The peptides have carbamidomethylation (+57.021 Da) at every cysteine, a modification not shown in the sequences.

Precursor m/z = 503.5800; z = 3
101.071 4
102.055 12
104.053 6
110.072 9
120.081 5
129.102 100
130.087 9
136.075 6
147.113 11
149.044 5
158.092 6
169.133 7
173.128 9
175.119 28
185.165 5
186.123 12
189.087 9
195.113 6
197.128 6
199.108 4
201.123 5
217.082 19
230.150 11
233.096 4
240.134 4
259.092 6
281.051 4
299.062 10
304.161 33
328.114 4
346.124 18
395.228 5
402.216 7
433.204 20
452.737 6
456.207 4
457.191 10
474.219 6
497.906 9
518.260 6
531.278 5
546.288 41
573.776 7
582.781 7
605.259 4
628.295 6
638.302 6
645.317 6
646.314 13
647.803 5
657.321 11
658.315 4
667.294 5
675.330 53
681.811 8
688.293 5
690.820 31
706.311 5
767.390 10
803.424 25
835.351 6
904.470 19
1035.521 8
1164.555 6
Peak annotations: 175.119 = y1; 304.161 = y2; 433.204 = y3; 546.288 = y4; 675.330 = y5; 803.424 = y6; 402.216 = y6(2+); 904.470 = y7; 452.737 = y7(2+); 1035.521 = y8; 518.260 = y8(2+); 1164.555 = y9; 582.781 = y9(2+); 690.820 = y11(2+); 474.219 = b4; 605.259 = b5; 706.311 = b6; 158.092 = y1-17; 657.321 = y5-18; 573.776 = y9-18(2+); 638.302 = y10-18(2+); 681.811 = y11-18(2+); 199.108 = b2-17; 456.207 = b4-18; 457.191 = b4-17; 688.293 = b6-18; 497.906 = precursor-17(3+); 189.087 = int. SE-28; 217.082 = int. SE; 230.150 = int. TK; 233.096 = int. MT; 259.092 = int. EE; 328.114 = int. SEE-18; 346.124 = int. SEE; 102.055 = immonium E; 104.053 = immonium M
Ranked matches:
- KSEEMTKELEER, 99%
Molecular formula: C61H105N17O25S | Theoretical neutral mass: 1507.7188 Da | Precursor mass error: -0.4 ppm | Intensity explained: 62% | Backbone bonds with an ion: 10 of 11

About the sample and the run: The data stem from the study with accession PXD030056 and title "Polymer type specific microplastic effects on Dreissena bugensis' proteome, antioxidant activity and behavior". Sample: Dreissena rostriformis bugensis. Experimental condition: material: digestive gland. Protease used: trypsin. Acquisition instrument: Q Exactive HF-X.